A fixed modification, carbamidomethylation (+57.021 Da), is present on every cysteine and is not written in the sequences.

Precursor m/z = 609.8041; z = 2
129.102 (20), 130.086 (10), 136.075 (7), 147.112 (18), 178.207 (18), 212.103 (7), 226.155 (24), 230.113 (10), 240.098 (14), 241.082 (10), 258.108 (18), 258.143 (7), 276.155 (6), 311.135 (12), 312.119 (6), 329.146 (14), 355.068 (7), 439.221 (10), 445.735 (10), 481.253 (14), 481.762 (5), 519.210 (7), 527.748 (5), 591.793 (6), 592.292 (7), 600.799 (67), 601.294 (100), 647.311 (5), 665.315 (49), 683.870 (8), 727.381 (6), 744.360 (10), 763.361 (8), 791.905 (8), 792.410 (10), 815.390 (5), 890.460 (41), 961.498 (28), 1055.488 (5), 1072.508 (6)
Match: QEAPKPEYEK
Confidence: very high
PTMs: none; Share of listed intensity explained: 84%; Backbone bonds with an ion: 6 of 9; Observed mass: 1217.594 Da
Fragment assignments:
129.102 20 y1-H2O
130.086 10 y1-NH3
136.075 7 imm(Y)
147.112 18 y1
178.207 18 unassigned
212.103 7 unassigned
226.155 24 internal PK
230.113 10 a2
240.098 14 b2-H2O
241.082 10 b2-NH3
258.108 18 b2
258.143 7 y2-H2O
276.155 6 y2
311.135 12 b3-H2O
312.119 6 b3-NH3
329.146 14 b3
355.068 7 unassigned
439.221 10 y3
445.735 10 y7²⁺
481.253 14 y8²⁺
481.762 5 unassigned
519.210 7 internal PEYE
527.748 5 b9-H2O²⁺
591.793 6 unassigned
592.292 7 unassigned
600.799 67 parent-H2O²⁺
601.294 100 parent-NH3²⁺
647.311 5 y5-H2O
665.315 49 y5
683.870 8 unassigned
727.381 6 unassigned
744.360 10 internal PKPEYE
763.361 8 b7-NH3
791.905 8 unassigned
792.410 10 unassigned
815.390 5 unassigned
890.460 41 y7
961.498 28 y8
1055.488 5 unassigned
1072.508 6 unassigned

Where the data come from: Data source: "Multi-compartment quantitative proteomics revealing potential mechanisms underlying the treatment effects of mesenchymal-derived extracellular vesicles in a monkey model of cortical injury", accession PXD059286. This one is from Macaca mulatta. Experimental condition: material: depleted plasma; health: cortical injury of primary motor cortex; time: 14 days after injury (before second infusion). Digestion protease: trypsin. Measured on Orbitrap Fusion Lumos (HCD).